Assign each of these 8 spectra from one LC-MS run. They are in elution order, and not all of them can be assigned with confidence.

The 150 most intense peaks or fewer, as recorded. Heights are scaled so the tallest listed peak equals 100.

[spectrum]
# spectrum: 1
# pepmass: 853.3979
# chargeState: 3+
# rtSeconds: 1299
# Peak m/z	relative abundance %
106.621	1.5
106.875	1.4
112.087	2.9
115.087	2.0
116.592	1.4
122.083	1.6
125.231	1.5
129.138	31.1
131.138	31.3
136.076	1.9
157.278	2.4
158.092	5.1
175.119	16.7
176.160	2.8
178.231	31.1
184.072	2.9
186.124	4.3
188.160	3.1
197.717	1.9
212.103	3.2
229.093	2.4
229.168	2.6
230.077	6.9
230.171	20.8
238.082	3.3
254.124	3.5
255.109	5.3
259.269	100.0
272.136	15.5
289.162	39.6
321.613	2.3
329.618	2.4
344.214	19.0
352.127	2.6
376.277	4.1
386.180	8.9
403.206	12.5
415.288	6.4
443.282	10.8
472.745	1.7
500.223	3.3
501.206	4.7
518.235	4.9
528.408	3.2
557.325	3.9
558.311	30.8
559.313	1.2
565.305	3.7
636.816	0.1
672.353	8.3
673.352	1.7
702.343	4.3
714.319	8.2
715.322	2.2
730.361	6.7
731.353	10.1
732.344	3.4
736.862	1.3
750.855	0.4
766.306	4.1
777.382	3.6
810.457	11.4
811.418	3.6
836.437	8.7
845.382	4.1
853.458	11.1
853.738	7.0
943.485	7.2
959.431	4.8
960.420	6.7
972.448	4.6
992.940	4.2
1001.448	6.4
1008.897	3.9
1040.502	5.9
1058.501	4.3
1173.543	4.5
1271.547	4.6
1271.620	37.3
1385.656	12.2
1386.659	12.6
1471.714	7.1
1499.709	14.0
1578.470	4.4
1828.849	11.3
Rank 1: (+229.16)-NVN(+0.98)NRDNVDNNVNDNVN(+0.98)NNR (possible) / (+229.16)-NVNN(+0.98)RDNVDNNVNDNVN(+0.98)NNR (unlikely) / (+229.16)-NVN(+0.98)NRDNVDNNVNDNVNN(+0.98)NR (unlikely) / (+229.16)-NVNN(+0.98)RDNVDNNVNDNVNN(+0.98)NR (unlikely)
The fragments leave the site open.
Matched peaks, assuming the first: y2 = 289.16, b9 = 1271.62, tag reporter = 131.14, tag reporter = 129.14, b3 = 558.31, cleaved tag = 230.17, b1 = 344.21, y1 = 175.12, y2-NH3 = 272.14, b11 = 1499.71, b10 M+1 = 1386.66, y3 = 403.21, b10 = 1385.66, b2 = 443.28, y6 = 731.35, y3-NH3 = 386.18, b4 = 672.35, y6-NH3 = 714.32, b6 = 943.49, a11 = 1471.71, int N(+0.98)N = 230.08, y8 = 960.42, a2 = 415.29, b7-NH3 = 1040.50, y1-NH3 = 158.09, y4 = 518.24, y4-NH3 = 501.21, y4-H2O = 500.22, R-NH3 immonium = 112.09, int NN = 229.09, y6-NH3 M+1 = 715.32, b4 M+1 = 673.35, b3 M+1 = 559.31

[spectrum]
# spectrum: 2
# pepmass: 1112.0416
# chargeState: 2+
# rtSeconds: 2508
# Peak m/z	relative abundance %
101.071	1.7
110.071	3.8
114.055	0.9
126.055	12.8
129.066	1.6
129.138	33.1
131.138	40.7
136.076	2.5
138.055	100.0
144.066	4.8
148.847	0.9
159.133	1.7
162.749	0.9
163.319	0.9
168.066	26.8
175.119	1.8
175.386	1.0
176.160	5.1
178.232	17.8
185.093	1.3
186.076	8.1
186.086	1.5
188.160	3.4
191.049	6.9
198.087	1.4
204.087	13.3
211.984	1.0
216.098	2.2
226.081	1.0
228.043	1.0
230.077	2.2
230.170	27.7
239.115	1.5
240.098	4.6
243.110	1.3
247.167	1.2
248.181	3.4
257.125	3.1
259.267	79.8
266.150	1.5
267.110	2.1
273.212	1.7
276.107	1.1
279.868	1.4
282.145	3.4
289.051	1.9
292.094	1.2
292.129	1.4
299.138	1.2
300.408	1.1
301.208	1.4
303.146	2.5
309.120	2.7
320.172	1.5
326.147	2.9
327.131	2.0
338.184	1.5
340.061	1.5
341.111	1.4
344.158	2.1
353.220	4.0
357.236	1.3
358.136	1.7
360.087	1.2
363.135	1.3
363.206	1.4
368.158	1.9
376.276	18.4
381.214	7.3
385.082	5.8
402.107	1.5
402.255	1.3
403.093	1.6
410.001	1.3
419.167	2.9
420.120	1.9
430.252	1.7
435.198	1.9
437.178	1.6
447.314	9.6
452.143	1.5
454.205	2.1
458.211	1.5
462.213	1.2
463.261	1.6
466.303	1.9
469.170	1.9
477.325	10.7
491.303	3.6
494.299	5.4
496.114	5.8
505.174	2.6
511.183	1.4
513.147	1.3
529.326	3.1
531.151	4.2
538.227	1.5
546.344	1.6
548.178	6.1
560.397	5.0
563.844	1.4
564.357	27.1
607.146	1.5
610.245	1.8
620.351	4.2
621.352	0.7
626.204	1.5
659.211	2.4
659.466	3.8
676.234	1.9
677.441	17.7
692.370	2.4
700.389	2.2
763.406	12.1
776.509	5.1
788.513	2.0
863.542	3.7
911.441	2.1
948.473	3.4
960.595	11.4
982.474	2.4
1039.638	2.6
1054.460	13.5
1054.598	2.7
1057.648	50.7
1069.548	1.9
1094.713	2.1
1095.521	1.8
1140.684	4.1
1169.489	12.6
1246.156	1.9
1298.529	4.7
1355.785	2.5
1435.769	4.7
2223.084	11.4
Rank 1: YRDNNYLDDEHEVIAK(+229.16) (probable)
Matched peaks: tag reporter = 131.14, tag reporter = 129.14, cleaved tag = 230.17, y1 = 376.28, b8 = 1054.46, b9 = 1169.49, parent = 2223.08, y2 = 447.31, y3 = 560.40, b10 = 1298.53, y4 = 659.47, H immonium = 110.07, Y immonium = 136.08, b2-NH3 = 303.15, y5 = 788.51, b3 = 435.20, b2 = 320.17

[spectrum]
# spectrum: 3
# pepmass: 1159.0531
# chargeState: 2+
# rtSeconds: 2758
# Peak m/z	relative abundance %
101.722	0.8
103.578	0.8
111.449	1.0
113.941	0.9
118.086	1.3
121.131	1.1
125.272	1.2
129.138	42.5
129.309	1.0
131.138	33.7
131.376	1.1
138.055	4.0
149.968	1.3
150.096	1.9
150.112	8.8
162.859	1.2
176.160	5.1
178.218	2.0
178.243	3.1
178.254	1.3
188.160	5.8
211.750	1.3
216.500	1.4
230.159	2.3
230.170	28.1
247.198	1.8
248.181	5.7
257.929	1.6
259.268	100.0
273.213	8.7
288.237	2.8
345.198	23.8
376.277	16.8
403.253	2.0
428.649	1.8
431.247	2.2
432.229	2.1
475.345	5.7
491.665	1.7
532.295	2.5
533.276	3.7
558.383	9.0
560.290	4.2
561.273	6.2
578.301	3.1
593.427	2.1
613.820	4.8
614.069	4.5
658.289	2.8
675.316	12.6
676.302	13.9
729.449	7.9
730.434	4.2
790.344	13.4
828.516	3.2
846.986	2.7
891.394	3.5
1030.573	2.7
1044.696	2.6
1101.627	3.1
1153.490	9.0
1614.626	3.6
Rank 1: (+229.16)-N(+0.98)SEN(+0.98)NTFDASNVGNM(+15.99)VK(+229.16) (likely) / (+229.16)-N(+0.98)SENN(+0.98)TFDASNVGNM(+15.99)VK(+229.16) (unlikely)
The fragments leave the site open.
Matched peaks, assuming the first: tag reporter = 129.14, tag reporter = 131.14, cleaved tag = 230.17, b1 = 345.20, y1 = 376.28, b4 = 676.30, b5 = 790.34, b8 = 1153.49, y3-CH4SO = 558.38, y5-CH4SO = 729.45, b3 = 561.27, y2 = 475.35, a3 = 533.28, b6 = 891.39, y6-CH4SO = 828.52, b4-H2O = 658.29, b2 = 432.23

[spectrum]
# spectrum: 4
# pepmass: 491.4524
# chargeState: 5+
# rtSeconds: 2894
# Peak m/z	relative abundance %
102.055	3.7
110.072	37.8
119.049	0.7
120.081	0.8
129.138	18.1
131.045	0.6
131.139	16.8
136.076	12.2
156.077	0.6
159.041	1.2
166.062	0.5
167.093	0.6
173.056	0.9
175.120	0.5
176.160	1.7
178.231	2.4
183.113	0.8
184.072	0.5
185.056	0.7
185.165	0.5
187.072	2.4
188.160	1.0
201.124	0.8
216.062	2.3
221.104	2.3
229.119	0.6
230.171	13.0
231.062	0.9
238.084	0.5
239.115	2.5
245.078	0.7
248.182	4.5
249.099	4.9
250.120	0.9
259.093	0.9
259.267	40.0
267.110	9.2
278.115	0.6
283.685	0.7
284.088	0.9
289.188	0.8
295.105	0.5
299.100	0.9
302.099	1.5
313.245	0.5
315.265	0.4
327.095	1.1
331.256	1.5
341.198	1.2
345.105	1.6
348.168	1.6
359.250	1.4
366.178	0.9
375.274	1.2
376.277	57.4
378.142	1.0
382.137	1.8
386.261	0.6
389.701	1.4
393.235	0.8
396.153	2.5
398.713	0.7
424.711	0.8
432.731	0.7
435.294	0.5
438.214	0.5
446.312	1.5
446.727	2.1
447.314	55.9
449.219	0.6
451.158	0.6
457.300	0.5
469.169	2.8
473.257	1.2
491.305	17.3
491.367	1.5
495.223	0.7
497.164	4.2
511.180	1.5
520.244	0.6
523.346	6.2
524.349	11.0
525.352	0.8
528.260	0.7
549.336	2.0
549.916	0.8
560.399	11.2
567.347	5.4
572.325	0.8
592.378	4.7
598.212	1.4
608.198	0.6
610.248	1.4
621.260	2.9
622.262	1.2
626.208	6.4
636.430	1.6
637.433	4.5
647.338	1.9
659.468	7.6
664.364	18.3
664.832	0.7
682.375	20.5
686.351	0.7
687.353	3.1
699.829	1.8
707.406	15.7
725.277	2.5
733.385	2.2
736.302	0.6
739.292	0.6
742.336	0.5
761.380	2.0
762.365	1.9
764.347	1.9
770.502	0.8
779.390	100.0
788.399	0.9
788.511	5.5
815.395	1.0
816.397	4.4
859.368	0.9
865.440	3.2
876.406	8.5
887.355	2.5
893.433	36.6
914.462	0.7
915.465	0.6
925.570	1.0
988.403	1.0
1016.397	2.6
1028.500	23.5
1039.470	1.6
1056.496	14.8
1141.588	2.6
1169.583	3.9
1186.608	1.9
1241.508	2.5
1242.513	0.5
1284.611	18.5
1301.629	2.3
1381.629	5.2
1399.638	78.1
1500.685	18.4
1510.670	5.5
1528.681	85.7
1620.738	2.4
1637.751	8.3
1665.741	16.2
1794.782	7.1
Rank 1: (+229.16)-YRDN(+0.98)NYLDDEHEVIAK(+229.16) (probable)
Matched peaks: b4 = 779.39, b10 = 1528.68, b9 = 1399.64, y1 = 376.28, y2 = 447.31, H immonium = 110.07, b5 = 893.43, a6 = 1028.50, b8 = 1284.61, a10 = 1500.69, b3 = 664.36, tag reporter = 129.14, tag reporter = 131.14, b11 = 1665.74, b6 = 1056.50, cleaved tag = 230.17, Y immonium = 136.08, y3 = 560.40, int EH = 267.11, b5-NH3 = 876.41, a11 = 1637.75, y4 = 659.47, b12 = 1794.78, b10-H2O = 1510.67, y5 = 788.51, b9-H2O = 1381.63, int EH-H2O = 249.10, int DDEH = 497.16, b7 = 1169.58, E immonium = 102.06, a5 = 865.44, a7 = 1141.59, int EH-CO = 239.12, int EHE = 396.15, b2 = 549.34, b4-H2O = 761.38, b3-NH3 = 647.34, b4-NH3 = 762.37, int DEH = 382.14, int HEV-H2O = 348.17, int DN(+0.98)N = 345.11, int DEHE = 511.18, y1-NH3 = 359.25, int EHE-H2O = 378.14, y6 = 925.57, int DN(+0.98) = 231.06, int HEV = 366.18, int NY-CO = 250.12, b1 = 393.24, int LD-CO = 201.12, y5-H2O = 770.50, int DE = 245.08, int EHEV = 495.22, int NY = 278.12, b6-NH3^2 = 520.24, int LD = 229.12, b5-H2O^2 = 438.21

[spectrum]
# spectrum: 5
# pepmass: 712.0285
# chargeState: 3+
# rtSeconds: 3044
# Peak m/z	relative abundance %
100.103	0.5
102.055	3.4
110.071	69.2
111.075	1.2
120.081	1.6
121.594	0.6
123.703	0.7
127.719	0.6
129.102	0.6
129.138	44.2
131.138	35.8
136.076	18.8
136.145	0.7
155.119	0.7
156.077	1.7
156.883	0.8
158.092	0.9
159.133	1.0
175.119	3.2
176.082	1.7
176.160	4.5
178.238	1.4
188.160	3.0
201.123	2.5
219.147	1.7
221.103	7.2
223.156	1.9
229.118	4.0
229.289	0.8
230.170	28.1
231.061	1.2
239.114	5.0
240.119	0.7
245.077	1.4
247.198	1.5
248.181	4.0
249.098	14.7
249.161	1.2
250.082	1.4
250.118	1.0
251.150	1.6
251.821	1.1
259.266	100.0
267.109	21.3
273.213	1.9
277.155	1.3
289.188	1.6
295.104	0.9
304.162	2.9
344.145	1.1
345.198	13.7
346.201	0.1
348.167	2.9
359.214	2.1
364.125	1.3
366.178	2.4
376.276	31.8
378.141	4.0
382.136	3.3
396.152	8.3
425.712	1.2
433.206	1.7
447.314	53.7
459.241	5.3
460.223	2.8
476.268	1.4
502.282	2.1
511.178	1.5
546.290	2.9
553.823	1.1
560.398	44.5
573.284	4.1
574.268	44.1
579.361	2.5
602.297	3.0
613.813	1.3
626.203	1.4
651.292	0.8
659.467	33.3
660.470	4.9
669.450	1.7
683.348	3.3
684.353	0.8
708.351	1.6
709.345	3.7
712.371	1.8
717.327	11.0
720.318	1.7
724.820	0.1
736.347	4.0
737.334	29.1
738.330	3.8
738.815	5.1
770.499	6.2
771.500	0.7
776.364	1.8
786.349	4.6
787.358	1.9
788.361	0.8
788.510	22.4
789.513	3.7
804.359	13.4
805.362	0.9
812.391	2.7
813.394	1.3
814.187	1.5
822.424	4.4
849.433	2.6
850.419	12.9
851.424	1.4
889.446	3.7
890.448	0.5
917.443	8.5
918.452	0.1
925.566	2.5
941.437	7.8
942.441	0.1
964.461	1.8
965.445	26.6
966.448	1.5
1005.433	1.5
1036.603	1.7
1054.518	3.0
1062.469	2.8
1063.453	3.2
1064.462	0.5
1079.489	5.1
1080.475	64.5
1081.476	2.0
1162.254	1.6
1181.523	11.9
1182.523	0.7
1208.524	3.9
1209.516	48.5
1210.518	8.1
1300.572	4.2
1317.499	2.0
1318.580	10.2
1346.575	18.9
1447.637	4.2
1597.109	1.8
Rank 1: (+229.16)-DNN(+0.98)YLDDEHEVIAK(+229.16) (likely) / (+229.16)-DN(+0.98)NYLDDEHEVIAK(+229.16) (unlikely)
The fragments leave the site open.
Matched peaks, assuming the first: H immonium = 110.07, b7 = 1080.48, y2 = 447.31, b8 = 1209.52, y3 = 560.40, tag reporter = 129.14, b3 = 574.27, tag reporter = 131.14, y4 = 659.47, y1 = 376.28, b4 = 737.33, cleaved tag = 230.17, b6 = 965.45, y5 = 788.51, int EH = 267.11, b9 = 1346.58, Y immonium = 136.08, int EH-H2O = 249.10, b1 = 345.20, b5 = 850.42, a8 = 1181.52, a9 = 1318.58, int EHE = 396.15, b8 M+1 = 1210.52, y5-H2O = 770.50, b2 = 459.24, int EH-CO = 239.11, y4 M+1 = 660.47, a5 = 822.42, int LD = 229.12, int EHE-H2O = 378.14, y5 M+1 = 789.51, E immonium = 102.06, int DEH = 382.14, b7-NH3 = 1063.45, int HEV-H2O = 348.17, b7-H2O = 1062.47, y6 = 925.57, int LD-CO = 201.12, int HEV = 366.18, b7 M+1 = 1081.48, y7-H2O = 1036.60, int DEHE = 511.18, b6 M+1 = 966.45, int DE = 245.08, b5 M+1 = 851.42, int DEH-H2O = 364.13, int YL = 277.16, int YL-CO = 249.16, H immonium M+1 = 111.08, int DD = 231.06, int LDD = 344.15, int EH-CO M+1 = 240.12, a8 M+1 = 1182.52, y5-H2O M+1 = 771.50, b7-NH3 M+1 = 1064.46, b1 M+1 = 346.20

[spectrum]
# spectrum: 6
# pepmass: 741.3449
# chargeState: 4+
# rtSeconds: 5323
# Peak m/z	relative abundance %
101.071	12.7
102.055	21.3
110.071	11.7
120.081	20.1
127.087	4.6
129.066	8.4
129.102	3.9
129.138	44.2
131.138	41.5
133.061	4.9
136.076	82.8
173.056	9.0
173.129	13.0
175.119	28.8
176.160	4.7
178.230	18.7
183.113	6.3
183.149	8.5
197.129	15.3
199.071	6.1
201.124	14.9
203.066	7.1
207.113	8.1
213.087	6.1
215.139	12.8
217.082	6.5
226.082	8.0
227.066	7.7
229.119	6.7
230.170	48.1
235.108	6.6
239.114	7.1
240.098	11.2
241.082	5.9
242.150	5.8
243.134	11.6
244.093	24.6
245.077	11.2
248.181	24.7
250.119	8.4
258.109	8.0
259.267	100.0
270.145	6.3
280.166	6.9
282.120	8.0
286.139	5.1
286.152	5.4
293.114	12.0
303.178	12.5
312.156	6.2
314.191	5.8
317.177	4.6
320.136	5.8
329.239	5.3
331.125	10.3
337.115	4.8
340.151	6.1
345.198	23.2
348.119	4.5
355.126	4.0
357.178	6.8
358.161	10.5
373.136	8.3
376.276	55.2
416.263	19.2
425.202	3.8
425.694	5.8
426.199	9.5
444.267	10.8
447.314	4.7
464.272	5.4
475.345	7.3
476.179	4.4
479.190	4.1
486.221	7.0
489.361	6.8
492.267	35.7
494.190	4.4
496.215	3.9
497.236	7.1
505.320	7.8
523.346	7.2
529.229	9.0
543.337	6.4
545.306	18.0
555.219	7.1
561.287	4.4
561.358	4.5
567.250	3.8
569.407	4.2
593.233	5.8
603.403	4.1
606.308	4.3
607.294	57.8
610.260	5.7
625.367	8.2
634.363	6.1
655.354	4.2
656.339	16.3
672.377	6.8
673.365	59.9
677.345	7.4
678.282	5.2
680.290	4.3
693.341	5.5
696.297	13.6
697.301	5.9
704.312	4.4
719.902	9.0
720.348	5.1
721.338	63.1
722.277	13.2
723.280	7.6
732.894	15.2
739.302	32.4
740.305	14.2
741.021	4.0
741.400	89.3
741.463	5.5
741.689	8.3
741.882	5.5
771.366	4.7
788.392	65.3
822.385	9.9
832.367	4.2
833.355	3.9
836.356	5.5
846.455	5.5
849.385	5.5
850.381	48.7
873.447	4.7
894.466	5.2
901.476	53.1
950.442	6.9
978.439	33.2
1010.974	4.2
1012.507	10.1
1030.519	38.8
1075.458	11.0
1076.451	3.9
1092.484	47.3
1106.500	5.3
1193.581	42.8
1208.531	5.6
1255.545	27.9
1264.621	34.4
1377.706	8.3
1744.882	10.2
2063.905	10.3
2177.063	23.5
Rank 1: (+229.16)-DFN(+0.98)NEQNYSDQIAYEIDQEIQR (confident)
Matched peaks: Y immonium = 136.08, y6 = 788.39, b4 = 721.34, y5 = 673.37, b3 = 607.29, y7 = 901.48, b5 = 850.38, cleaved tag = 230.17, b7 = 1092.48, tag reporter = 129.14, y9 = 1193.58, tag reporter = 131.14, y8 = 1030.52, b2 = 492.27, y10 = 1264.62, b6 = 978.44, y1 = 175.12, b8 = 1255.55, int NE = 244.09, b1 = 345.20, E immonium = 102.06, F immonium = 120.08, y3 = 416.26, y4 = 545.31, y5-NH3 = 656.34, int ID-CO = 201.12, int EI-CO = 215.14, Q immonium = 101.07, y2 = 303.18, int YE = 293.11, int EI = 243.13, int EQ-H2O = 240.10, b7-NH3 = 1075.46, int EID = 358.16, int SDQ = 331.13, y8-H2O = 1012.51, a5 = 822.39, int DQE = 373.14, y11 = 1377.71, int AY-CO = 207.11, int NE-H2O = 226.08, int EQ = 258.11, int SD = 203.07, int EIDQ = 486.22, a6 = 950.44, int DQI = 357.18, int ID = 229.12, int AY = 235.11, int EID-H2O = 340.15, int QI = 242.15, a4 = 693.34, y2-NH3 = 286.15, a2 = 464.27, y6-NH3 = 771.37, int YSDQ = 494.19, b4-NH3 = 704.31, b5-H2O = 832.37, y5-H2O = 655.35, int DQE-H2O = 355.13, b5-NH3 = 833.36

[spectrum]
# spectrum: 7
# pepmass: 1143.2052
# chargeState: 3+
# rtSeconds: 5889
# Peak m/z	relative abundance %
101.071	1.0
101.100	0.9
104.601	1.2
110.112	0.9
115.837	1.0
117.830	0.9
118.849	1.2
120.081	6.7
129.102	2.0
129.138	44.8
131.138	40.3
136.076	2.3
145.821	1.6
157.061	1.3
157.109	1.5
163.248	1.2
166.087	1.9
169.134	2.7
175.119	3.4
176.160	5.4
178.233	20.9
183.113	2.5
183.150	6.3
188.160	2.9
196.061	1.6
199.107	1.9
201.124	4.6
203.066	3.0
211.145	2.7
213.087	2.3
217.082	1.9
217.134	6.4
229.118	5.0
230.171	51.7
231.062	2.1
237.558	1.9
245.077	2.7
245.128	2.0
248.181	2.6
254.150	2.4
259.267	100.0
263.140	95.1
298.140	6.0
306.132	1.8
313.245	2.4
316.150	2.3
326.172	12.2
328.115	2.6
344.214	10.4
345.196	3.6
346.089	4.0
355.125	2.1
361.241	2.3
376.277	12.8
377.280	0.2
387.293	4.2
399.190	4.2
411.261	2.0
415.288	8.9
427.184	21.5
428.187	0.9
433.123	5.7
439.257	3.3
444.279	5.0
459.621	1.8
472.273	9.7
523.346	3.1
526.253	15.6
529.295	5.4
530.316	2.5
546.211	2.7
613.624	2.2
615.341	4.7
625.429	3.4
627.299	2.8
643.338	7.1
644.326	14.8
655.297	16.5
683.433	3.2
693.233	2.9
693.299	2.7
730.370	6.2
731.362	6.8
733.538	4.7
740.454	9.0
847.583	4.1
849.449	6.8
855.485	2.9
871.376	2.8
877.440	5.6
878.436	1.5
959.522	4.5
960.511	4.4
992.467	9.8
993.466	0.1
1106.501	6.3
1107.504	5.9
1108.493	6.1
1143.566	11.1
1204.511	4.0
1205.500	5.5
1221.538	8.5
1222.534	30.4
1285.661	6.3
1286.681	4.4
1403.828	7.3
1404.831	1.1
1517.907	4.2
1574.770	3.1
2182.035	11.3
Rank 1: (+229.16)-NQGNSFN(+0.98)DDPFANDGK(+229.16)PIDISDDDLPF via the M+1 peak (likely) / (+229.16)-NQGNSFNDDPFAN(+0.98)DGK(+229.16)PIDISDDDLPF via the M+1 peak (unlikely) / (+229.16)-NQGNSFN(+0.98)DDPFAN(+0.98)DGK(+229.16)PIDISDDDLPF (unlikely)
Deamidation and a 13C precursor both add about 1 Da.
Matched peaks, assuming the first: y2 = 263.14, cleaved tag = 230.17, tag reporter = 129.14, tag reporter = 131.14, int PID = 326.17, b1 = 344.21, b7 = 992.47, b2 = 472.27, b4 = 643.34, a6 = 849.45, F immonium = 120.08, b5 = 730.37, int DIS-H2O = 298.14, int SDDD = 433.12, b6 = 877.44, b9-NH3 = 1205.50, b3 = 529.30, a2 = 444.28, a4 = 615.34, b9-H2O = 1204.51, int N(+0.98)DD = 346.09, int GK(+229.16)PI = 625.43, int PIDI = 439.26, int K(+229.16)PID = 683.43, int DDP = 328.12, int DGK(+229.16) = 530.32, int DIS = 316.15, y2-H2O = 245.13, y1 = 166.09, b6 M+1 = 878.44, Q immonium = 101.07, b7 M+1 = 993.47

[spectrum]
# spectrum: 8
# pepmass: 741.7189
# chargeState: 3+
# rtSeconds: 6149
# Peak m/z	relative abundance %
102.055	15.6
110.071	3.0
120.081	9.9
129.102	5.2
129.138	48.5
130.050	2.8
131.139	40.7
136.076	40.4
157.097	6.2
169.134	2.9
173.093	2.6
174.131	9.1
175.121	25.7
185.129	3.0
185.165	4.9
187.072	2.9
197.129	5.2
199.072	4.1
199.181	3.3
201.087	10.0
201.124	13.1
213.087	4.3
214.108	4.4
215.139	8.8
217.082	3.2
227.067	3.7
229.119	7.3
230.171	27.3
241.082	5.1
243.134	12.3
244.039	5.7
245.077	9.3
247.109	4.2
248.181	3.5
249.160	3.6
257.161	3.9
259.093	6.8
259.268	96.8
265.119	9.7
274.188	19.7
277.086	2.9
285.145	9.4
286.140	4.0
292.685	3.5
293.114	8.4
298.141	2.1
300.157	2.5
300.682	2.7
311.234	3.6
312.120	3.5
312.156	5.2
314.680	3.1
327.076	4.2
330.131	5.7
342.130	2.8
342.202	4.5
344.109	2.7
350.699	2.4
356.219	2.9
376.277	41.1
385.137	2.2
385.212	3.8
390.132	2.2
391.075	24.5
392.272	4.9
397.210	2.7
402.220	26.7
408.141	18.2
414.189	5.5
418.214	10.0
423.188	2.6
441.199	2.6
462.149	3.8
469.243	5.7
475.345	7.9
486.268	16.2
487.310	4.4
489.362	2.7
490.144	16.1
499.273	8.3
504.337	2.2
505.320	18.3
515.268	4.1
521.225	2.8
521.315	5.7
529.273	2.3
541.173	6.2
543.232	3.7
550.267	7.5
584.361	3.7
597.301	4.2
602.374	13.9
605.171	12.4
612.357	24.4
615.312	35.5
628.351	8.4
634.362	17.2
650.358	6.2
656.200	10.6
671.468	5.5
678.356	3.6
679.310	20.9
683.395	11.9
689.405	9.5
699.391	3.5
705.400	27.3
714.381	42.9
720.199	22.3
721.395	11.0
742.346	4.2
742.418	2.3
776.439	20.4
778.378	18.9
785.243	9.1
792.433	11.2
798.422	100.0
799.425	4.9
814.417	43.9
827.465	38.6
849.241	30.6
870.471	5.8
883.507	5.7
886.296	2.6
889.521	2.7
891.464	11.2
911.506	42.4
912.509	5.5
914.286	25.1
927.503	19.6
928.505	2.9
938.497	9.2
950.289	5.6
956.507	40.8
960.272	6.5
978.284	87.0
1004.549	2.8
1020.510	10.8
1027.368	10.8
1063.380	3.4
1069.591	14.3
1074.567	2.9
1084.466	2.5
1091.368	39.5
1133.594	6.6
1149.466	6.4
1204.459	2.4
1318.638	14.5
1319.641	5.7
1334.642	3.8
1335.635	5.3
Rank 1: not identified

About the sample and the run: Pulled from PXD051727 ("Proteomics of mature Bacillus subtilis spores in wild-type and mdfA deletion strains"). Taxonomy: Bacillus subtilis PY79. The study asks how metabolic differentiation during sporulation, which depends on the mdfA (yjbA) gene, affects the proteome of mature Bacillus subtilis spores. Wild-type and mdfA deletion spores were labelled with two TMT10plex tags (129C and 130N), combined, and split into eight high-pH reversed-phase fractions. Sample conditions: strain: PY79; material: mature spores; extract: high pH reversed-phase peptide fraction; fraction: 1. Protein digestion was performed with trypsin. Instrument used: Orbitrap Fusion.